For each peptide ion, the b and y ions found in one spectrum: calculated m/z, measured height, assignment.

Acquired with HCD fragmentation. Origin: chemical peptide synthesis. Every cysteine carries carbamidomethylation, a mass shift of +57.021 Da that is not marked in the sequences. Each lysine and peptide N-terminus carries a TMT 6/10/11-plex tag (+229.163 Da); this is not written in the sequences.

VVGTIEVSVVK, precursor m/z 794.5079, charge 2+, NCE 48
• (329.2386, 999) "b(1)"
• (376.2757, 390) "y(1)"
• (428.3070, 270) "b(2)"
• (475.3441, 180) "y(2)"
• (485.3285, 230) "b(3)"
• (574.4125, 40) "y(3)"
• (586.3762, 300) "b(4)"
• (661.4446, 60) "y(4)"
• (699.4603, 100) "b(5)"
• (760.5130, 20) "y(5)"
• (828.5028, 160) "b(6)"
• (889.5556, 10) "y(6)"
• (927.5712, 30) "b(7)"
• (1014.6033, 20) "b(8)"

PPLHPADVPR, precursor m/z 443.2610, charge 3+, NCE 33
• (175.1190, 70) "y(1)"
• (272.1717, 110) "y(2)"
• (327.2230, 60) "b(1)"
• (327.6821, 779) "y(6)^2+"
• (337.7130, 160) "b(4)^2+"
• (371.2401, 350) "y(3)"
• (386.2394, 10) "b(5)^2+"
• (396.2116, 40) "y(7)^2+"
• (421.7579, 20) "b(6)^2+"
• (424.2757, 30) "b(2)"
• (479.2714, 70) "b(7)^2+"
• (486.2671, 260) "y(4)"
• (528.8056, 10) "b(8)^2+"
• (537.3598, 999) "b(3)"
• (557.3042, 340) "y(5)"
• (654.3569, 669) "y(6)"
• (674.4187, 260) "b(4)"
• (791.4158, 20) "y(7)"
• (1001.5527, 10) "y(9)"

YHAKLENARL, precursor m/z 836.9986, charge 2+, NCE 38
• (288.2030, 110) "y(2)"
• (359.2401, 150) "y(3)"
• (393.2336, 999) "b(1)"
• (473.2831, 579) "y(4)"
• (530.2924, 549) "b(2)"
• (536.3394, 90) "b(5)^2+"
• (536.8375, 90) "y(7)^2+"
• (572.3560, 70) "y(8)^2+"
• (600.8607, 200) "b(6)^2+"
• (601.3296, 320) "b(3)"
• (602.3256, 250) "y(5)"
• (640.8854, 490) "y(9)^2+"
• (657.8821, 210) "b(7)^2+"
• (693.4007, 220) "b(8)^2+"
• (715.4097, 160) "y(6)"
• (771.4513, 370) "b(9)^2+"
• (958.5875, 200) "b(4)"
• (1071.6715, 70) "b(5)"
• (1072.6676, 250) "y(7)"
• (1143.7047, 300) "y(8)"
• (1200.7141, 170) "b(6)"
• (1280.7637, 480) "y(9)"
• (1314.7571, 60) "b(7)"

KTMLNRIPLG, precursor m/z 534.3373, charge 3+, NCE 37
• (189.1234, 122) "y(2)"
• (286.1761, 999) "y(3)"
• (294.2177, 317) "b(1)^2+"
• (344.7415, 341) "b(2)^2+"
• (399.2602, 73) "y(4)"
• (410.2618, 877) "b(3)^2+"
• (466.8038, 682) "b(4)^2+"
• (523.8253, 707) "b(5)^2+"
• (555.3613, 49) "y(5)"
• (587.4281, 49) "b(1)"
• (601.8758, 244) "b(6)^2+"
• (658.4178, 49) "b(7)^2+"
• (669.4042, 171) "y(6)"
• (782.4883, 268) "y(7)"
• (913.5288, 122) "y(8)"
• (1014.5765, 268) "y(9)"

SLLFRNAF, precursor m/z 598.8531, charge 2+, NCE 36
• (166.0863, 160) "y(1)"
• (237.1234, 60) "y(2)"
• (317.2022, 260) "b(1)"
• (423.7736, 330) "b(5)^2+"
• (430.2863, 430) "b(2)"
• (480.7950, 180) "b(6)^2+"
• (507.2674, 60) "y(4)"
• (516.3136, 120) "b(7)^2+"
• (543.3704, 999) "b(3)"
• (654.3358, 110) "y(5)"
• (690.4388, 509) "b(4)"
• (767.4199, 160) "y(6)"
• (846.5399, 40) "b(5)"
• (880.5040, 230) "y(7)"

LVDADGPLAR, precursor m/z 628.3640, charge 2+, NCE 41
• (175.1190, 250) "y(1)"
• (246.1561, 30) "y(2)"
• (343.2543, 200) "b(1)"
• (442.3227, 90) "b(2)"
• (456.2929, 40) "y(4)"
• (513.3143, 999) "y(5)"
• (557.3496, 250) "b(3)"
• (699.3784, 200) "y(7)"
• (743.4137, 240) "b(5)"
• (800.4351, 290) "b(6)"
• (814.4053, 40) "y(8)"
• (897.4879, 20) "b(7)"
• (913.4738, 60) "y(9)"
• (1010.5720, 20) "b(8)"

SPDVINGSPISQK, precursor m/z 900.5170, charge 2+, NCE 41
• (317.2022, 480) "b(1)"
• (376.2757, 310) "y(1)"
• (504.3343, 140) "y(2)"
• (529.2819, 999) "b(3)"
• (591.3663, 330) "y(3)"
• (628.3503, 300) "b(4)"
• (704.4504, 30) "y(4)"
• (741.4344, 100) "b(5)"
• (801.5032, 210) "y(5)"
• (855.4774, 40) "b(6)"
• (888.5352, 40) "y(6)"
• (912.4988, 30) "b(7)"
• (945.5566, 90) "y(7)"
• (999.5308, 30) "b(8)"
• (1059.5996, 30) "y(8)"